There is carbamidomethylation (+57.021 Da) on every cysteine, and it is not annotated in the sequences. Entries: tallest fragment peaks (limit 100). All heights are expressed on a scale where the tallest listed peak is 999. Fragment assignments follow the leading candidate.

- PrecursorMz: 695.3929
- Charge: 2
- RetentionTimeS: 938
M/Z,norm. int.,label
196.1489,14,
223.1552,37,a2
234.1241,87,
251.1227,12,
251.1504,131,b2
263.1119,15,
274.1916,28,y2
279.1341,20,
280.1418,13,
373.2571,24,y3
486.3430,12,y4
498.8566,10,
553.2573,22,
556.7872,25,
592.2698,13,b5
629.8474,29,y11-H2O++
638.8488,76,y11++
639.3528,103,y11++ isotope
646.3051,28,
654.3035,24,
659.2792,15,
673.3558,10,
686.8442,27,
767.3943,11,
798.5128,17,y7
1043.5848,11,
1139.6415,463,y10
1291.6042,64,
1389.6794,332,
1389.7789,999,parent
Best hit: LHPDEAQLIVVR - 99%
Calculated mass: 1388.7776 Da
Error: -4.6 ppm
Intensity explained: 72%
Bonds covered: 6 of 11
Protein: Putative substrate-binding protein of aliphatic sulfonate ABC transporter (Amuc_0409, B2UND5)
Protein positions: 263-274
Protein's organism: Akkermansia muciniphila
Order not fixed by the main ion series: P3-E5, A6-L8, V11-R12

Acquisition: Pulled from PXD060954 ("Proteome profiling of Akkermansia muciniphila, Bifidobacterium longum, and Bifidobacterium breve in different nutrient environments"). organism=Akkermansia muciniphila ATCC BAA-835. Cell pellets lysed in 8 M urea, reduced, FASP alkylation and trypsin digestion, C18 ZipTip desalting; nanoElute C18 (25 cm Aurora) separation on a timsTOF Pro in positive DDA-PASEF mode; spectral counting (NSAF) quantification. Sample conditions: strain: ATCC BAA-835; treatment: monoculture; medium: BHI base medium; material: cell pellet; time: 24 h. Digestion: trypsin. Measurements were performed with timsTOF Pro as the instrument.